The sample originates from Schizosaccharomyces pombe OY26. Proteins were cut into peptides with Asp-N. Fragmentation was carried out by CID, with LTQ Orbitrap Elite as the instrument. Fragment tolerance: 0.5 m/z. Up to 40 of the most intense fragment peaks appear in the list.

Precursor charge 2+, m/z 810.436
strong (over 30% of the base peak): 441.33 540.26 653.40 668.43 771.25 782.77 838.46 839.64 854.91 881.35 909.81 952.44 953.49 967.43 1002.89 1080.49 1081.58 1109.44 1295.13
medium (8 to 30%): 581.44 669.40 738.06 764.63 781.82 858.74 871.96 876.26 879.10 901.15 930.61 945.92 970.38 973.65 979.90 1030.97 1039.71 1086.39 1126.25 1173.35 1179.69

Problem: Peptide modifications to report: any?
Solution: No modifications to list.

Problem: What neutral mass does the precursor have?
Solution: It comes to 1618.857 Da, via (m/z − 1.00728) × 2.

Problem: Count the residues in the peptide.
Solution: 15 amino acid residues.

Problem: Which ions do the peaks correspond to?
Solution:
| m/z | ion |
|---|---|
| 441.33 | b4 |
| 540.26 | b5 |
| 581.44 | y5 |
| 653.40 | b6 |
| 668.43 | y6 |
| 669.40 | y6+i |
| 764.63 | b7-H2O or y7-NH3 |
| 838.46 | y8 |
| 839.64 | y8+i |
| 952.44 | b9 |
| 953.49 | b9+i |
| 967.43 | y9 |
| 1039.71 | b10 |
| 1080.49 | y10 |
| 1081.58 | y10+i |
| 1179.69 | y11 |

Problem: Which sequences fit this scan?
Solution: DPIDVIEGISLQALH 99%

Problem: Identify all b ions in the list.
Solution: b4, b5, b6, b9 and b10.

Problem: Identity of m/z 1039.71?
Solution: m/z 1039.71 corresponds to b10, i.e. the first 10 residues (DPIDVIEGIS), charge 1+.

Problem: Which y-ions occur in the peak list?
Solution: y5, y6, y8, y9, y10 and y11.

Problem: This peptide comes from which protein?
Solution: Valine--tRNA ligase (vas2, O75005), residues 662 to 676.